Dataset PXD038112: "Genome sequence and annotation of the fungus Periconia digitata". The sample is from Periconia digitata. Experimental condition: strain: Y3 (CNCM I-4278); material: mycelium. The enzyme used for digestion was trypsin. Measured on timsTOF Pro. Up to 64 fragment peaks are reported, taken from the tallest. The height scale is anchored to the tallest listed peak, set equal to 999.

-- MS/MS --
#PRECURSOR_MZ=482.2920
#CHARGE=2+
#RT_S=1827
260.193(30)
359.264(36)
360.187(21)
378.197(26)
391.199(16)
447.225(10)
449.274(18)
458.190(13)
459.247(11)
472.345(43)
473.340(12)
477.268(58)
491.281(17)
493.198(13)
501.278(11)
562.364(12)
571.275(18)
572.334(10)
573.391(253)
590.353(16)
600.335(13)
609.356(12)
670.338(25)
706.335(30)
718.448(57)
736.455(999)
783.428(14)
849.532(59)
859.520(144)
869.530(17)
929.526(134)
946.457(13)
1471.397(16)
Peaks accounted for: 260.19 (y2), 359.26 (y3), 472.35 (y4), 573.39 (y5), 736.46 (y6), 849.53 (y7), 391.20 (b3), 718.45 (y6-18), 360.19 (int IYT-18), 378.20 (int IYT), 477.27 (int YTLV), 491.28 (int IYTL)
ID: NIYTLVLK
Estimated confidence: 99%
Other possibilities: nothing close
PTMs: none
Precursor error: -11.0 ppm
Share of listed intensity explained: 74%
Bond coverage: 6 of 7
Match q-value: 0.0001
Source protein: 60S ribosomal protein L38 (PDIGIT_LOCUS15236, A0A9W4XRX9)
Organism: Periconia digitata
Observed mass: 962.569 Da
Order not shown by the fragments: L7-K8